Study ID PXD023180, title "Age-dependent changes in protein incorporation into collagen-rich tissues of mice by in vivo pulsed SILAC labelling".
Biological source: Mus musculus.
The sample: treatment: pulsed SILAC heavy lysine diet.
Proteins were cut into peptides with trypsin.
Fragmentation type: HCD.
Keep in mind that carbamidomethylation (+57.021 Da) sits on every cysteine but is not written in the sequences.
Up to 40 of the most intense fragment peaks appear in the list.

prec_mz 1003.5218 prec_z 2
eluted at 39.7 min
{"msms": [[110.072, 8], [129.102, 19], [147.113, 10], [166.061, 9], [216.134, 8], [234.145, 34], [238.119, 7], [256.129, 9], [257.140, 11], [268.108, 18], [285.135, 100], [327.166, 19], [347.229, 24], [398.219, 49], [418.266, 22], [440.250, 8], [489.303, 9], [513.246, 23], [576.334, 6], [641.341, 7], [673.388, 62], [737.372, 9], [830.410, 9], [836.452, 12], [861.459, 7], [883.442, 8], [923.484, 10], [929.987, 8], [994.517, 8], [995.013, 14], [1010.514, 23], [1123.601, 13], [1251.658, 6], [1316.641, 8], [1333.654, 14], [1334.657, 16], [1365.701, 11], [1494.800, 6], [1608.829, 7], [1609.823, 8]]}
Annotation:
m/z 147.11: y1
m/z 234.15: y2
m/z 347.23: y3
m/z 418.27: y4
m/z 489.30: y5
m/z 576.33: y6
m/z 673.39: y7
m/z 836.45: y8
m/z 923.48: y9
m/z 1010.51: y10
m/z 1123.60: y11
m/z 1251.66: y12
m/z 1365.70: y13
m/z 1608.83: y15
m/z 861.46: y16^2
m/z 929.99: y17^2
m/z 285.14: b2
m/z 398.22: b3
m/z 513.25: b4
m/z 641.34: b5
m/z 883.44: b7
m/z 1333.65: b11
m/z 830.41: b15^2
m/z 129.10: y1-H2O
m/z 216.13: y2-H2O
m/z 737.37: b6-H2O
m/z 257.14: a2
m/z 994.52: prec-H2O^2
m/z 995.01: prec-NH3^2
m/z 238.12: internal PSA-H2O
m/z 256.13: internal PSA
m/z 327.17: internal PSAA
m/z 440.25: internal PSAAL
m/z 110.07: immonium H
m/z 1334.66: b11 isotope
m/z 1609.82: y15 isotope
Peptide: FHLDKNQLSSYPSAALSK - 0.99
Modified residues: none
Precursor error: +1.1 ppm
Backbone bonds with an ion: 17 of 17
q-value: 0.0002
Protein's organism: Mus musculus
Residues the ladder does not order: none